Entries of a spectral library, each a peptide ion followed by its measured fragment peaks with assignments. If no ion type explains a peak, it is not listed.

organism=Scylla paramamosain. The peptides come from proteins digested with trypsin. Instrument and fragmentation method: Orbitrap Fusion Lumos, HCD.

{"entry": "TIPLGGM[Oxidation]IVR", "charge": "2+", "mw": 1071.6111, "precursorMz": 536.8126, "data": [[175.12, 15, "y1"], [187.14, 82, "a2"], [215.14, 9, "b2"], [268.17, 3, "PLG internal"], [397.75, 9, "y8-CH4SO(2+)"], [429.75, 17, "y8(2+)"], [527.33, 6, "y5-CH4SO"], [584.35, 100, "y6-CH4SO"], [591.33, 6, "y5"], [648.35, 75, "y6"], [697.44, 59, "y7-CH4SO"], [761.43, 44, "y7"], [794.49, 99, "y8-CH4SO"], [858.49, 23, "y8"]]}
Match confidence: 99%

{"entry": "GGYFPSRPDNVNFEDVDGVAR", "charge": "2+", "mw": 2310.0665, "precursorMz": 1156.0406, "data": [[112.09, 7, "immonium R-NH3"], [120.08, 26, "immonium F"], [129.10, 6, "GV-CO internal"], [136.08, 58, "immonium Y"], [157.10, 6, "GV internal"], [158.09, 12, "y1-NH3"], [175.12, 35, "y1"], [185.09, 7, "PS internal"], [229.13, 19, "y2-NH3"], [246.16, 7, "y2"], [262.12, 3, "NF internal"], [272.12, 8, "VDG internal"], [278.11, 21, "b3"], [327.13, 10, "PDN internal"], [341.19, 5, "PSR internal"], [385.22, 5, "y4-NH3"], [402.25, 100, "y4"], [426.20, 5, "PDNV internal"], [500.25, 4, "y5-NH3"], [506.19, 3, "NFED internal"], [517.27, 4, "y5"], [553.27, 5, "PSRPD internal"], [616.34, 29, "y6"], [731.37, 6, "y7"], [737.37, 5, "a7"], [765.37, 8, "b7"], [977.45, 30, "b9"], [1007.48, 3, "y9"], [1091.49, 6, "b10"], [1121.52, 4, "y10"], [1304.61, 4, "b12"], [1305.60, 5, "b12 iso1"], [1334.63, 7, "y12"], [1335.64, 9, "y12 iso1"], [1546.71, 5, "y14"], [1695.73, 5, "b15"]]}
Match confidence: 99%

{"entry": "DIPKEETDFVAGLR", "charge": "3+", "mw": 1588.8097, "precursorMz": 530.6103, "data": [[120.08, 100, "immonium F"], [158.09, 15, "y1-NH3"], [175.12, 75, "y1"], [201.12, 84, "a2"], [211.11, 13, "b2-H2O"], [242.15, 19, "AGL internal"], [288.20, 22, "y2"], [345.22, 14, "y3"], [416.26, 53, "y4"], [515.33, 19, "y5"], [662.40, 13, "y6"], [700.31, 16, "PKEETD internal"], [1136.55, 15, "y10"]]}
Match confidence: 99%